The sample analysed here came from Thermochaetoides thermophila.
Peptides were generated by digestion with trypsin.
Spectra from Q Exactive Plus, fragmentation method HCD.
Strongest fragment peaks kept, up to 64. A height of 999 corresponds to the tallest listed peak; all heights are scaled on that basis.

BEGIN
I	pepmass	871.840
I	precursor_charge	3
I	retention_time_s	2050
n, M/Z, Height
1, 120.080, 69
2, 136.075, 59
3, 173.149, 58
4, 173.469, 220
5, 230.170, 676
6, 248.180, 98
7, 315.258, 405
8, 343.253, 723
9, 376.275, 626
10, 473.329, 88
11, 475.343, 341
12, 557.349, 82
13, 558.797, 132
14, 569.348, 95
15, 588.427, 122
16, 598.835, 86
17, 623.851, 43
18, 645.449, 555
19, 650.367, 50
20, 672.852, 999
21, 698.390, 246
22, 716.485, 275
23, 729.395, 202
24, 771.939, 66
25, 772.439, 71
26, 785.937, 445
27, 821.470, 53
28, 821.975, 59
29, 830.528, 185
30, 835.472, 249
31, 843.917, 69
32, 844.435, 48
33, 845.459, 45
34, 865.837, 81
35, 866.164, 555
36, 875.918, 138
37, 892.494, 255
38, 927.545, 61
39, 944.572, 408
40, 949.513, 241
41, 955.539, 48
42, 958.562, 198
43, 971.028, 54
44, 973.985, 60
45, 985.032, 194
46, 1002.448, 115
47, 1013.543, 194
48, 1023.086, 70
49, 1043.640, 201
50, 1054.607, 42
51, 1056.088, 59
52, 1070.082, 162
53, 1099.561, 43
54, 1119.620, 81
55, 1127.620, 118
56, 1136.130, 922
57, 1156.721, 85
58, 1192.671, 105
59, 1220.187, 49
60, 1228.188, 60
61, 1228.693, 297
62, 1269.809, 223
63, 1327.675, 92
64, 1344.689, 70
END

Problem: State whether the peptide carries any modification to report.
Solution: Yes. The peptide carries the following: a TMT 6/10/11-plex tag on the N-terminus and a TMT 6/10/11-plex tag on K19.

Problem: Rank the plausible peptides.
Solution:
1. [TMT6plex]-LPEEFRDIDILVNNAGLVK[TMT6plex] (near certain)

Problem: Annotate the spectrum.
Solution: 376.28 -> y1; 475.34 -> y2; 588.43 -> y3; 645.45 -> y4; 716.49 -> y5; 830.53 -> y6; 944.57 -> y7; 1043.64 -> y8; 1156.72 -> y9; 1269.81 -> y10; 958.56 -> y15++; 1023.09 -> y16++; 1136.13 -> y18++; 343.25 -> b1; 569.35 -> b3; 698.39 -> b4; 845.46 -> b5; 558.80 -> b7++; 1344.69 -> b9; 672.85 -> b9++; 729.40 -> b10++; 785.94 -> b11++; 835.47 -> b12++; 892.49 -> b13++; 949.51 -> b14++; 985.03 -> b15++; 1013.54 -> b16++; 1070.08 -> b17++; 1119.62 -> b18++; 927.55 -> y7-NH3; 1127.62 -> y18-NH3++; 1099.56 -> b7-NH3; 1327.68 -> b9-NH3; 315.26 -> a1; 865.84 -> prec-H2O+++; 866.16 -> prec-NH3+++; 120.08 -> imm F; 230.17 -> whole tag

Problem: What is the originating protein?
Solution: Major facilitator superfamily (MFS) profile domain-containing protein (CTHT_0033850, G0S5W4, Chaetomium thermophilum), residues 552 to 570.

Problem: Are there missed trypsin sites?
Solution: Total missed: 1 (after R6).

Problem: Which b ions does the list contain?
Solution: b1, b3, b4, b5, b7, b9, b10, b11, b12, b13, b14, b15, b16, b17 and b18.